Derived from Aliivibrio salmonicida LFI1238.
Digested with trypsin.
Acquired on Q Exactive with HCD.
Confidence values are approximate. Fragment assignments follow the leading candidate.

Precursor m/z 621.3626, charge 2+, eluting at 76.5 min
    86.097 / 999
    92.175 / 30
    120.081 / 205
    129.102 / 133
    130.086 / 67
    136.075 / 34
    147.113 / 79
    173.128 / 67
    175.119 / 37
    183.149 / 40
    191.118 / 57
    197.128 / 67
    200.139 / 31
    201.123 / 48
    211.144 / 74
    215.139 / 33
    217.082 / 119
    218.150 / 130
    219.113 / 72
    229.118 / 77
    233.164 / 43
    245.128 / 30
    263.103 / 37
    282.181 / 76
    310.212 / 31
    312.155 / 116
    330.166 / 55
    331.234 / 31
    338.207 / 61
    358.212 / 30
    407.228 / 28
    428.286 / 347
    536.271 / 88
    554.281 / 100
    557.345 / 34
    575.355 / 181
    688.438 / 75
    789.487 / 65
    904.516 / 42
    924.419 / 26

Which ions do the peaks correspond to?
y1 +K = 147.113 | y2 +A = 218.150 | y3 +L = 331.234 | y4 +P = 428.286 | y5 +F = 575.355 | y6 +L = 688.438 | y7 +T = 789.487 | y8 +D = 904.516 | b3 +(-17.03)-QLL = 338.207 | b5 +DT = 554.281 | y1-H2O = 129.102 | y1-NH3 = 130.086 | y2-H2O = 200.139 | y2-NH3 = 201.123 | b5-H2O = 536.271 | a2 = 197.128 | a3 = 310.212 | internal-PL-CO = 183.149 | internal-PL = 211.144 | internal-TL = 215.139 | internal-DT = 217.082 | internal-LD = 229.118 | internal-FP = 245.128 | internal-PLA = 282.181 | internal-LDT-H2O = 312.155 | internal-LDT = 330.166 | internal-LFP = 358.212 | immonium L/I = 86.097 | immonium F = 120.081

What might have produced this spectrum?
(-17.03)-QLLDTLFPLAK
ID confidence: high, 99%